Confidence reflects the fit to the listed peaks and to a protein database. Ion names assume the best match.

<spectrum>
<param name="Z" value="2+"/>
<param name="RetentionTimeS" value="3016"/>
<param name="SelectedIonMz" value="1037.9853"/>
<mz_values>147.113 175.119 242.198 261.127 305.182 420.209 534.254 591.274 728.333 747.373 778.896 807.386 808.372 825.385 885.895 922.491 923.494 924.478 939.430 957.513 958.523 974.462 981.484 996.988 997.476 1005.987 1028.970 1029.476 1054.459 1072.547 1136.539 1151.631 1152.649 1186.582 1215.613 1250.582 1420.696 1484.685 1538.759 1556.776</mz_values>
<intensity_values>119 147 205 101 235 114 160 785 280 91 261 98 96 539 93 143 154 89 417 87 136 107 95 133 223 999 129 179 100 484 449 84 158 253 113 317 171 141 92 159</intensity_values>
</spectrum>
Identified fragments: 147.113: y1; 305.182: y3; 420.209: y4; 534.254: y5; 591.274: y6; 728.333: y7; 825.385: y8; 939.430: y9; 1054.459: y10; 1136.539: b9; 1250.582: b10; 1484.685: b12; 885.895: b15(2+); 957.513: b8-CH4SO; 1072.547: b9-CH4SO; 1186.582: b10-CH4SO; 1420.696: b12-CH4SO; 242.198: a2; 1005.987: p-CH4SO(2+); 1028.970: p-H2O(2+); 1029.476: p-NH3(2+); 261.127: int. IM(ox)
Peptide candidates:
- RIM(ox)LFTNEDNPHGNDSAK (prob. 0.99)
Calculated mass: 2073.9538 Da
Error: +1.1 ppm
Cleavages seen: 9 of 17
Protein: X-ray repair cross-complementing protein 6 (XRCC6, P12956)
Location: 165-182
Taxon: Homo sapiens
Residues whose order the peaks leave open: R1-E8, S16-A17

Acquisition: The biological source of the sample is Homo sapiens. The sample was digested using trypsin. Fragment ions were generated by HCD.